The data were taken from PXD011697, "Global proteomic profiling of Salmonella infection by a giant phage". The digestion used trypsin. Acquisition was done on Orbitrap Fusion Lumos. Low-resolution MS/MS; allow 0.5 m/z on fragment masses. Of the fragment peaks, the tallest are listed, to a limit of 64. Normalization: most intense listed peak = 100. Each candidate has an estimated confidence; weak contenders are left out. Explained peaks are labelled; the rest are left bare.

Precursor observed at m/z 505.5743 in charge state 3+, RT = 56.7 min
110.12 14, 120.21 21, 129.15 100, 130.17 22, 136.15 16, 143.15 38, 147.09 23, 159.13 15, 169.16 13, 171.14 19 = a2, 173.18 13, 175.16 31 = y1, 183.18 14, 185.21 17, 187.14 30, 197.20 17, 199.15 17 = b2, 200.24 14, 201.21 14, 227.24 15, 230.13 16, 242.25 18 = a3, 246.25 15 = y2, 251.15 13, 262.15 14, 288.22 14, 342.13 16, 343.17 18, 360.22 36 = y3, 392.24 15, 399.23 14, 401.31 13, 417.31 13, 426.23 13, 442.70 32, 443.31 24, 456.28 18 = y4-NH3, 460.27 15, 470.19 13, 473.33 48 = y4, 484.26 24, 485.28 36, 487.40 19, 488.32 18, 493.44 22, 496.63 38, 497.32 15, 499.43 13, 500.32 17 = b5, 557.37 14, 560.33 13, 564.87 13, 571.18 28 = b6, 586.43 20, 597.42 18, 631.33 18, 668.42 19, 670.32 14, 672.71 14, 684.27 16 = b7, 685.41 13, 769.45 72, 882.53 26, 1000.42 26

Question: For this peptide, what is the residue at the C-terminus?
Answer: That is arginine (R).

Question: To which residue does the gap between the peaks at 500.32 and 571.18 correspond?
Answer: With a residue mass of 71.04, alanine (A) matches the gap of 70.86.

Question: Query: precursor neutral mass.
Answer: It is 1513.701 Da, since (m/z − 1.00728) × 3 gives that value.

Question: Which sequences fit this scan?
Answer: TPADDALDNELNAR, probability 99%